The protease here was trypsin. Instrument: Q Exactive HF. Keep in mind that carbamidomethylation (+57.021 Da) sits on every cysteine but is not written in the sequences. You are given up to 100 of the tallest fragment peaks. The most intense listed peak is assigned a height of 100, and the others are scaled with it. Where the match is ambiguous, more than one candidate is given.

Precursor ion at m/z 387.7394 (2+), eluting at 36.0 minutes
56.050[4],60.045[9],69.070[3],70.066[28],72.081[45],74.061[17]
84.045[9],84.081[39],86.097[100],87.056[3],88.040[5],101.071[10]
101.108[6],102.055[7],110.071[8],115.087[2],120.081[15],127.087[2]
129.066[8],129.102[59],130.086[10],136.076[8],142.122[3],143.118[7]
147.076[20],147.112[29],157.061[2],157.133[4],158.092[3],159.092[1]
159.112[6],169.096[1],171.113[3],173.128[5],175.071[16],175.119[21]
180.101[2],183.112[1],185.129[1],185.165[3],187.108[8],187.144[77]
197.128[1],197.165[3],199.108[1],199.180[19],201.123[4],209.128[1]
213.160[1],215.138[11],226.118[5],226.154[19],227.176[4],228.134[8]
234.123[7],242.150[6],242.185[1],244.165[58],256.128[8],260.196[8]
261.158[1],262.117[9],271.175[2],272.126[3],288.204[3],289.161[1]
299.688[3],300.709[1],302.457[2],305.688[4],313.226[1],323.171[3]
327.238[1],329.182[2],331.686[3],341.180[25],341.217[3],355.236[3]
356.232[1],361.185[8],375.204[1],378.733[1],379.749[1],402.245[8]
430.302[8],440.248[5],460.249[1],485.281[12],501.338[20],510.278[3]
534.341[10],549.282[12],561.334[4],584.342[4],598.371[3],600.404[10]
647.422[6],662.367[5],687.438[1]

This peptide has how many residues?
Number of residues: 8.

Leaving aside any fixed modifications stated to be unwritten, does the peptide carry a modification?
No modification to report.

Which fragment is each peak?
y1 (147.112), y2 (260.196), y4 (430.302), y5 (501.338), y6 (600.404), y6 2+ (300.709), y7 (687.438), b2 (175.071), y1-H2O (129.102), y1-NH3 (130.086), y2-H2O (242.185), b2-H2O (157.061), b3-H2O (256.128), a1 (60.045), a2 (147.076), p-H2O 2+ (378.733), int(VAG) (228.134), int(AGL) (242.150), int(VAGL) (341.217), int(AGLI) (355.236), immonium V (72.081), immonium K-NH3 (84.081), immonium L/I (86.097), immonium K (101.108)

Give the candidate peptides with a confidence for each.
SSVAGLIK
Estimated probability: 99%

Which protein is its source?
TraB domain-containing protein (A0A7M7G651), residues 431 to 438 (shared; other genes: 3).

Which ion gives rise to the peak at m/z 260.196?
m/z: 260.196 | Ion: y2 | Description: the last 2 residues (IK), charge 1+

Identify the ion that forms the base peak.
m/z 86.097 corresponds to immonium L/I, i.e. the immonium ion of leucine or isoleucine.

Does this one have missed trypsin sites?
No.